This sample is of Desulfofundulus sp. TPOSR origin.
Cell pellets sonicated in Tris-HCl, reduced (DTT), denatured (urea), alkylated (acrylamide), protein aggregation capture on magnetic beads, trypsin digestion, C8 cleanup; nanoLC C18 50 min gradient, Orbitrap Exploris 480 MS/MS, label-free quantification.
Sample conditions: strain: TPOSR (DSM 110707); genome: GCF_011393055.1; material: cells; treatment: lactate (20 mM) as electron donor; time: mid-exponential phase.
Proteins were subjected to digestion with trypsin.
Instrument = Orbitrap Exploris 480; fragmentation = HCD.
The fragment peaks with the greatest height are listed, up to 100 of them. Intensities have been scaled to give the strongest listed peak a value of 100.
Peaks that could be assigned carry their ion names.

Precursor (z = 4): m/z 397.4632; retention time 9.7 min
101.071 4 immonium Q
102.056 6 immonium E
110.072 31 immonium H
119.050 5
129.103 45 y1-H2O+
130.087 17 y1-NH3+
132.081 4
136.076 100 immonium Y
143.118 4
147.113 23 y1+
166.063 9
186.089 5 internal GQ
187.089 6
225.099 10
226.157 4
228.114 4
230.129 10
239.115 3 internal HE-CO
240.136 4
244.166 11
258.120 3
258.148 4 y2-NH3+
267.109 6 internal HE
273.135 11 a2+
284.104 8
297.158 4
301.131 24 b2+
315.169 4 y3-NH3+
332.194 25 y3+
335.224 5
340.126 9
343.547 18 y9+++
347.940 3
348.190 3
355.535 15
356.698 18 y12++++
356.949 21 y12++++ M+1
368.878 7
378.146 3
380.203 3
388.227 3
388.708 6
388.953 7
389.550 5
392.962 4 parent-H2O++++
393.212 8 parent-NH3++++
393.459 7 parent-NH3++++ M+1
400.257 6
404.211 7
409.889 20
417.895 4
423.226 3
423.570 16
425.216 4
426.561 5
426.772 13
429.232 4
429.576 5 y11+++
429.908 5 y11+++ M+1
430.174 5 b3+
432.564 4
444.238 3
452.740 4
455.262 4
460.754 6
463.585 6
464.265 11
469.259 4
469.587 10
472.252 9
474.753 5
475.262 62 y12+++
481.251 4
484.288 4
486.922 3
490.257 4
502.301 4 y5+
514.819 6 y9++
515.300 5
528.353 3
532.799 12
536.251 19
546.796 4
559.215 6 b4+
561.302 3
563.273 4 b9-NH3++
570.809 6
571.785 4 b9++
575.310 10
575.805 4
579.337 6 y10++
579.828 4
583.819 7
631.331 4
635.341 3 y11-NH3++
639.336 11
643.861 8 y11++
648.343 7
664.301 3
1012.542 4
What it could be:
* YHEELRKEGLGQK, almost certain
Modifications: none | Chemical formula: C69H111N21O22 | Theoretical neutral mass: 1585.8213 Da | Mass error: +1.5 ppm | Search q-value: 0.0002 | From protein: Succinate dehydrogenase / fumarate reductase flavoprotein subunit (SAMN02745219_03089, A0A1M6L904) | Observed mass: 1585.824 Da | Residues the ladder does not order: L5-E8, G11-Q12